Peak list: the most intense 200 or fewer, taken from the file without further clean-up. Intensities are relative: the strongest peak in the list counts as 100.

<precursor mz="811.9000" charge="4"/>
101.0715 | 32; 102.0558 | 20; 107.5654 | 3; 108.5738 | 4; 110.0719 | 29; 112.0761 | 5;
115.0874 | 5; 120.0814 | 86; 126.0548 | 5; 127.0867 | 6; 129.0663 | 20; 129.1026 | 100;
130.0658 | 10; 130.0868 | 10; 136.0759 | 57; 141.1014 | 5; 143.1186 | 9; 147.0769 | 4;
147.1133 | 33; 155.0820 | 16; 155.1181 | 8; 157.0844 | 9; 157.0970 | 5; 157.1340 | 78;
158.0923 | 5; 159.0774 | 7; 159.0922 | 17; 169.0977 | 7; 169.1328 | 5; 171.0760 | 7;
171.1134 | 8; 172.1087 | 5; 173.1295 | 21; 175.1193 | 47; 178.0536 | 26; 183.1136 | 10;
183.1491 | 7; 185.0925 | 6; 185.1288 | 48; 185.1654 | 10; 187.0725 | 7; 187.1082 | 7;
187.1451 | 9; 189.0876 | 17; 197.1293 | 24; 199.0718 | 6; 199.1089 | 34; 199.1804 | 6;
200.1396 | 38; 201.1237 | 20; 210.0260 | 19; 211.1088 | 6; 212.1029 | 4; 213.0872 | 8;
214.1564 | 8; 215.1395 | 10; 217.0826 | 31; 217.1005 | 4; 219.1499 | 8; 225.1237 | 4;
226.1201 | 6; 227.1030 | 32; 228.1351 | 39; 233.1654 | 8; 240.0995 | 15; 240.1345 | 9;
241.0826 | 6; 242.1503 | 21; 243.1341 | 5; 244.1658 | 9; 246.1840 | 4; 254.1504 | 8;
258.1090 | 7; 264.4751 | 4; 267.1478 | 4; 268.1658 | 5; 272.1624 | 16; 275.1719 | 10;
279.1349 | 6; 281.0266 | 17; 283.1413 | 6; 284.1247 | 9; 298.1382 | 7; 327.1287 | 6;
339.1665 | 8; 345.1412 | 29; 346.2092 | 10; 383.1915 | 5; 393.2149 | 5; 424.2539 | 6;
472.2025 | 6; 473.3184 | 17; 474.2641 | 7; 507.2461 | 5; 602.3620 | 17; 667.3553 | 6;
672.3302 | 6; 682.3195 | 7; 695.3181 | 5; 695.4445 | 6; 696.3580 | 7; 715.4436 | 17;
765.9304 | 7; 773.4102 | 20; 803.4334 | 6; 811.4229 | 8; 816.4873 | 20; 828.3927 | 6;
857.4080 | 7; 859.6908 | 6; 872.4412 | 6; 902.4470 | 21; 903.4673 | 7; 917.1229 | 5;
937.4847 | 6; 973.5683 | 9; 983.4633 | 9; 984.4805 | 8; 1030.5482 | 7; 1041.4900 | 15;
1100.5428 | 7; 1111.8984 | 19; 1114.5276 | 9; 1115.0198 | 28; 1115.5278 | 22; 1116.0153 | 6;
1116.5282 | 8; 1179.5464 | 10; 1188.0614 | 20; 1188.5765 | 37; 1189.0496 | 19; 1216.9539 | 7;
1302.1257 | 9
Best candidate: ALSEQINIFFDYSGRDLEDKEGEIQAGAK as its M+1 isotope
P(correct): 0.75
Also possible: ALSEQIN[Deamidated]IFFDYSGRDLEDKEGEIQAGAK (prob. 0.10)
Interpreted peaks, taking the likeliest candidate:
147.1133  y1
275.1719  y3
346.2092  y4
474.2641  y5
773.4102  y8
902.4470  y9
1030.5482  y10
983.4633  y18++
1114.5276  y20++
1188.0614  y21++
185.1288  b2
272.1624  b3
129.1026  y1-H2O
130.0868  y1-NH3
200.1396  y2-H2O
201.1237  y2-NH3
1179.5464  y21-NH3++
254.1504  b3-H2O
383.1915  b4-H2O
1041.4900  b18-NH3++
157.1340  a2
244.1658  a3
327.1287  int SEQ-H2O
345.1412  int SEQ
101.0715  Imm-Q
102.0558  Imm-E
120.0814  Imm-F
136.0759  Imm-Y
1115.0198  y20++ M+1
1115.5278  y20++ M+2

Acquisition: The sample was obtained from Homo sapiens. The sample: material: peripheral blood mononuclear cells; treatment: inflammatory stimulation; extract: cytoplasmic protein fraction; method: Q Exactive, shotgun LC-MS/MS. The digesting enzyme was trypsin. Fragmentation used: HCD.